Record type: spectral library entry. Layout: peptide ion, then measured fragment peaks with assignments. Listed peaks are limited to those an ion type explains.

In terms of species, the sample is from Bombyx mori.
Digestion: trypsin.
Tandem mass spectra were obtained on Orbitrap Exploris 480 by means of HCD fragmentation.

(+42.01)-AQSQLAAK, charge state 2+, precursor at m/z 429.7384
101.071(21) [imm(Q)]
129.103(100) [y1-H2O]
130.087(33) [y1-NH3]
147.113(58) [y1]
200.139(8) [y2-H2O]
201.124(8) [y2-NH3]
214.119(9) [a2]
218.150(39) [y2]
224.104(15) [b2-H2O]
242.115(28) [b2]
289.187(35) [y3]
329.183(21) [SQL internal]
364.206(12) [y7-H2O++]
400.223(16) [SQLA internal]
402.272(26) [y4]
421.224(8) [precursor-NH3++]
513.308(9) [y5-NH3]
530.331(10) [y5]
728.396(41) [y7-NH3]
745.419(20) [y7]
Posterior probability: 90%

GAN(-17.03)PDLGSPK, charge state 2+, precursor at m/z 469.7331
101.071(71) [a2]
129.066(23) [b2]
129.103(81) [y1-H2O]
130.087(35) [y1-NH3]
143.118(8) [LG-CO internal]
147.113(69) [y1]
167.081(15) [N(-17.03)P-CO internal]
171.113(8) [LG internal]
185.093(15) [SP internal]
195.076(8) [N(-17.03)P internal]
208.072(10) [b3-H2O]
213.088(23) [PD internal]
226.083(42) [b3]
226.156(23) [y2-H2O]
244.166(100) [y2]
326.174(8) [PDL internal]
331.199(17) [y3]
348.193(10) [y7-H2O++]
357.196(56) [y7++]
370.210(19) [y4-H2O]
397.191(62) [y8-NH3++]
420.151(13) [b5-H2O]
432.710(13) [y9-NH3++]
438.162(39) [b5]
460.732(12) [precursor-H2O++]
483.295(9) [y5-H2O]
501.305(52) [y5]
598.323(10) [y6-H2O]
616.332(43) [y6]
713.386(70) [y7]
Posterior probability: 90%